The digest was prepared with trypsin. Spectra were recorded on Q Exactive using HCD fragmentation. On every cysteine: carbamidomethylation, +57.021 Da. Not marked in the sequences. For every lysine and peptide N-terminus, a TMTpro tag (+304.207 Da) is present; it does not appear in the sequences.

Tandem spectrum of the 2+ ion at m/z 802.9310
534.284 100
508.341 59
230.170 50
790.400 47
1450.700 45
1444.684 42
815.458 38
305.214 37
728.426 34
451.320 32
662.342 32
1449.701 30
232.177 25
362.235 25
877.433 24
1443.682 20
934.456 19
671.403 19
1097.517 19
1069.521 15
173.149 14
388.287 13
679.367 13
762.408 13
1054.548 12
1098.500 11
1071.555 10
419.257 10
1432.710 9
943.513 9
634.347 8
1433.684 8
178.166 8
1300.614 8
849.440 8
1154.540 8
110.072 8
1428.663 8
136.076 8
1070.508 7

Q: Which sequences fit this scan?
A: {"GGDQQSGYGK": 0.99}

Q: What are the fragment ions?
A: 136.076 is imm. Y, 305.214 is intact tag, 362.235 is b1, 419.257 is b2, 451.320 is y1, 508.341 is y2, 534.284 is b3, 634.347 is a4, 662.342 is b4, 671.403 is y3, 728.426 is y4, 762.408 is a5, 790.400 is b5, 815.458 is y5, 849.440 is a6, 877.433 is b6, 934.456 is b7, 943.513 is y6, 1054.548 is y7-NH3, 1069.521 is a8, 1097.517 is b8, 1154.540 is b9

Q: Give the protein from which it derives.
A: Isoform 3 of Heterogeneous nuclear ribonucleoprotein D0 (HNRNPD, Q14103-3), residues 283 to 292.

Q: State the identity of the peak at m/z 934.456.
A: m/z 934.456 is due to b7, that is, the first 7 residues (GGDQQSG), charge 1+.